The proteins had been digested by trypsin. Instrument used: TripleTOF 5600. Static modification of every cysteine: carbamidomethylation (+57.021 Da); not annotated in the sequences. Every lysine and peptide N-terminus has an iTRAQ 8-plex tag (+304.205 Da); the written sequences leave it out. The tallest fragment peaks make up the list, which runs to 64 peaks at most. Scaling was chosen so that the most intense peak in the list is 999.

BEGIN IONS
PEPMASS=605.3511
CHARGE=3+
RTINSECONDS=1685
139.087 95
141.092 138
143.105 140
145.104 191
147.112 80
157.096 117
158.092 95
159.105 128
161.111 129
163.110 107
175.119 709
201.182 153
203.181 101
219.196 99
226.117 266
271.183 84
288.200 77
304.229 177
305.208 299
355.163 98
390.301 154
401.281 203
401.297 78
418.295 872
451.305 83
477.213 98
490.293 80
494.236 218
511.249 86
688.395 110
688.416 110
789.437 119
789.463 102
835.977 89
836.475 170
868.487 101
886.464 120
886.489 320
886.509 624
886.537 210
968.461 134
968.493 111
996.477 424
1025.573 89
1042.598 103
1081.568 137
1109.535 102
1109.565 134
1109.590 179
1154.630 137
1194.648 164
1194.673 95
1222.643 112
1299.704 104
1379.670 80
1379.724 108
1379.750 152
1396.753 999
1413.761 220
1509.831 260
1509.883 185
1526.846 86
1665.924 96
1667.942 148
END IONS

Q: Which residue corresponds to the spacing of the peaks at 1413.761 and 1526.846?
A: They sit 113.085 apart, and that matches leucine or isoleucine (L/I) (residue mass 113.084).

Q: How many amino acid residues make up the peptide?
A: 13 amino acid residues.

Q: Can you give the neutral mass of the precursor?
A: In daltons, 1813.031, from (m/z − 1.00728) × 3.

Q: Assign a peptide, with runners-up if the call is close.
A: IPQERPTSAELLR (99%)

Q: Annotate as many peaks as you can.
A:
1396.753: y12
418.295: b1
175.119: y1
886.509: y8
226.117: PQ internal
1509.831: b11-NH3
1413.761: b10
401.281: y3
390.301: a1
1154.630: y10-NH3
789.437: y7
688.395: y6
1379.724: y12-NH3
1299.704: y11
1042.598: y9
868.487: y8-H2O
355.163: PQE internal
158.092: y1-NH3
1025.573: y9-NH3
1526.846: b11
288.200: y2

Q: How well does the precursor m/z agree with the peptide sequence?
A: Expected m/z 605.3528; deviation -2.7 ppm.